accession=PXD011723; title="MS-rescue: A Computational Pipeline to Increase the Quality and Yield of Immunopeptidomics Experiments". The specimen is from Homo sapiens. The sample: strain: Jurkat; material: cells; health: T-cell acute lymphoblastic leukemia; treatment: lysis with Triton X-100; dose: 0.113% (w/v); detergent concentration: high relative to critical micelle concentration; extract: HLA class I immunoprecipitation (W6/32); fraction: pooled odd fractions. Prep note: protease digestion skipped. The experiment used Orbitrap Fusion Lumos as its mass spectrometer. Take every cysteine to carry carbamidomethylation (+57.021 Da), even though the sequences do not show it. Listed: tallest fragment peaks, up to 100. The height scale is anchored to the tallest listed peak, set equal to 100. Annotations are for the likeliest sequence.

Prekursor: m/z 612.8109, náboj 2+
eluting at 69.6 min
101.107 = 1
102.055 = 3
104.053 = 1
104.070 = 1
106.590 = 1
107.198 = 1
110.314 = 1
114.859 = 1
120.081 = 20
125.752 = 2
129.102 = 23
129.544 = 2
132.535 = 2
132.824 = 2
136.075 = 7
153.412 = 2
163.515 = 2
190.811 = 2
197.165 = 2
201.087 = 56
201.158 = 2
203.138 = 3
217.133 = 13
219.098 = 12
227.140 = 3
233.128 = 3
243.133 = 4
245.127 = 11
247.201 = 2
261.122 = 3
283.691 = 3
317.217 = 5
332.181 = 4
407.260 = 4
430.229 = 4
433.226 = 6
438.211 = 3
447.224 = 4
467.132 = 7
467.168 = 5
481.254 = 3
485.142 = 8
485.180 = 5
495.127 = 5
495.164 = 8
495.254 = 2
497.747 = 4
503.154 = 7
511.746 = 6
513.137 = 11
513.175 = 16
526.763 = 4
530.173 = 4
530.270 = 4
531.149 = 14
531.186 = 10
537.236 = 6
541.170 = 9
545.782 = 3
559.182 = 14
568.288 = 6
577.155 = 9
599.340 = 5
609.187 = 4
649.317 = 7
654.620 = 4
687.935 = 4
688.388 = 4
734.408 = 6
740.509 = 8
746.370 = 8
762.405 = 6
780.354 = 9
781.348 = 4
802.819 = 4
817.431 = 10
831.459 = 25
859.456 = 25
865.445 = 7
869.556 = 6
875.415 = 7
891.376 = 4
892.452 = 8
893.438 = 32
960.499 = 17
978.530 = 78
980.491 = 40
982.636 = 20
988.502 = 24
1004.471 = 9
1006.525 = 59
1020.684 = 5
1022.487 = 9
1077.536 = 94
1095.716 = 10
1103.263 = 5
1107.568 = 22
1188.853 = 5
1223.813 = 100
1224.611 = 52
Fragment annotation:
219.098,y2+ +EA
332.181,y3+ +I
688.388,y6+ +KDL
817.431,y7+ +E
980.491,y8+ +Y
1077.536,y9+ +P
245.127,b2+ +FP
537.236,b4+ +YE
780.354,b6+ +KD
893.438,b7+ +L
447.224,b7++
1006.525,b8+ +I
568.288,b9++ +E
201.087,y2-H2O+
530.270,y9-H2O++
988.502,b8-H2O+
495.254,b8-NH3++
217.133,a2+
865.445,a7+
978.530,a8+
1224.611,precursor+
746.370,internal-PYEKDL
101.107,imm(K)
102.055,imm(E)
120.081,imm(F)
136.075,imm(Y)
Matches:
- FPYEKDLIEA (99%)
Modified residues: none; Calculated mass: 1223.6074 Da; Matched intensity: 50%; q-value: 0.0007; Taxon: Homo sapiens; Measured neutral mass: 1223.607 Da